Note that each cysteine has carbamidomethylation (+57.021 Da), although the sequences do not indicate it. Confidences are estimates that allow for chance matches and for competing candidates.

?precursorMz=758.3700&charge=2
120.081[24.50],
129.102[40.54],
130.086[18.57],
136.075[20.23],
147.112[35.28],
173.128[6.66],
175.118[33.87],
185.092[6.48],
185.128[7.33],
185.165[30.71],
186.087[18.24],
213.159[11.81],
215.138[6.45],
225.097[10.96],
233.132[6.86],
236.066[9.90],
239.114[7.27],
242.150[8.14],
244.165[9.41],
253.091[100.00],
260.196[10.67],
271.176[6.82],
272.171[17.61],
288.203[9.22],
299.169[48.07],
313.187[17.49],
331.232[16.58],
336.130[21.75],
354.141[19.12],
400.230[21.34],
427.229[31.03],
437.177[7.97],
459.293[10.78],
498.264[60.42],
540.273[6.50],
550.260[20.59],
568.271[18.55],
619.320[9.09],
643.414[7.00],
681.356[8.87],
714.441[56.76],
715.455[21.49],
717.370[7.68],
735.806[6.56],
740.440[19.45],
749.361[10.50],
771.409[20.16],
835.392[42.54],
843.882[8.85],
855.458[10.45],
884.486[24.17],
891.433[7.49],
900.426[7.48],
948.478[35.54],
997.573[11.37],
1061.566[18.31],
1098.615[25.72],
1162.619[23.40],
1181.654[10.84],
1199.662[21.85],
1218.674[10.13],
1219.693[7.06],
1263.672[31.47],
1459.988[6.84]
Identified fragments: b2 (253.09); y7 (835.39); y8 (948.48); y1 (175.12); y11 (1263.67); y10-64 (1098.62); y8-64 (884.49); y10 (1162.62); y11-64 (1199.66); b3-18 (336.13); b5-18 (550.26); b3 (354.14); b5 (568.27); y9 (1061.57); y2 (272.17); a2 (225.10); precursor-18^2 (749.36); y5 (619.32); b6 (681.36); b4-18 (437.18); a5 (540.27)
Possible peptides:
  DHTTLLSEVM[Oxidation]TPR	almost certain
Mods: oxidation on M10 | Formula: C63H106N18O23S | Cleavages seen: 8 of 12 | From protein: Inosine-5'-monophosphate dehydrogenase 1 (IMPDH1, P20839) | Precursor neutral mass: 1514.725 Da | Stretches of unproven order: D1-H2, S7-E8, V9-T11

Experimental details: The sample originates from Homo sapiens. Experimental condition: run type: fraction series; strain: HEK293; material: cells; dose: 1 mg peptide; fraction: 03. The peptides result from digestion with trypsin. Fragmentation type: HCD.